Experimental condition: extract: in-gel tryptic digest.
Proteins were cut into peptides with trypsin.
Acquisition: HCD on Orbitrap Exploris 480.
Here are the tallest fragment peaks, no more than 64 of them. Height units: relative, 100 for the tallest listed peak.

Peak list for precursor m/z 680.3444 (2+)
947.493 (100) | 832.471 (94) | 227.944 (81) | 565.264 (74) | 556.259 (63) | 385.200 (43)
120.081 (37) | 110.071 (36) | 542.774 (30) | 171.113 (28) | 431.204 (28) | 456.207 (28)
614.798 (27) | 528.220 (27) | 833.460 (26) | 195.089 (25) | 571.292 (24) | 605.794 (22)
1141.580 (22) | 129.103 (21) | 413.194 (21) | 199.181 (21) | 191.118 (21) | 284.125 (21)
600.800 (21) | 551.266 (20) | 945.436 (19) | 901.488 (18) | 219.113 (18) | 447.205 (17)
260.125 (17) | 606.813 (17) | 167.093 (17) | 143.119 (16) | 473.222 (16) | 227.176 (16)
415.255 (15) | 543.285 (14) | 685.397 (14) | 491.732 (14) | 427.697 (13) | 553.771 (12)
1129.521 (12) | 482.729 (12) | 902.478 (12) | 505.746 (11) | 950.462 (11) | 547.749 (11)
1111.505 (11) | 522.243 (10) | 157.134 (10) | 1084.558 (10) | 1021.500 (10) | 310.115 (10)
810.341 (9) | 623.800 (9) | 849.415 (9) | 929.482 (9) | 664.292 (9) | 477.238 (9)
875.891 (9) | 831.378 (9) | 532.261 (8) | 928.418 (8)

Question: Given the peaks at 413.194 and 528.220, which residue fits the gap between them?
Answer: The gap is 115.026, which matches asparagine (N) with deamidation, residue mass 115.027.

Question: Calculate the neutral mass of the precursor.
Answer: 1358.674 Da = 2 × (m/z − 1.00728).

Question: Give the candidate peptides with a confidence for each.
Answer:
1) FAGHN[Deamidated]FRNPSVL (very strong)

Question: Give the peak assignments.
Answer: [(415.26, "y4"), (685.40, "y6"), (832.47, "y7"), (947.49, "y8"), (1084.56, "y9"), (542.77, "y9++"), (1141.58, "y10"), (571.29, "y10++"), (606.81, "y11++"), (219.11, "b2"), (413.19, "b4"), (528.22, "b5"), (945.44, "b8"), (473.22, "b8++"), (1129.52, "b10"), (565.26, "b10++"), (614.80, "b11++"), (929.48, "y8-H2O"), (928.42, "b8-NH3"), (1111.51, "b10-H2O"), (556.26, "b10-H2O++"), (605.79, "b11-H2O++"), (191.12, "a2"), (385.20, "a4"), (167.09, "internal-GH-CO"), (195.09, "internal-GH"), (310.12, "internal-GHN[Deamidated]"), (110.07, "H immonium"), (120.08, "F immonium")]

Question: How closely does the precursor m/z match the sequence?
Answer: Error in ppm: +0.8 (calculated m/z 680.3438).

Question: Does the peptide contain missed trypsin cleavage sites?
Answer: The count is 1, after R7.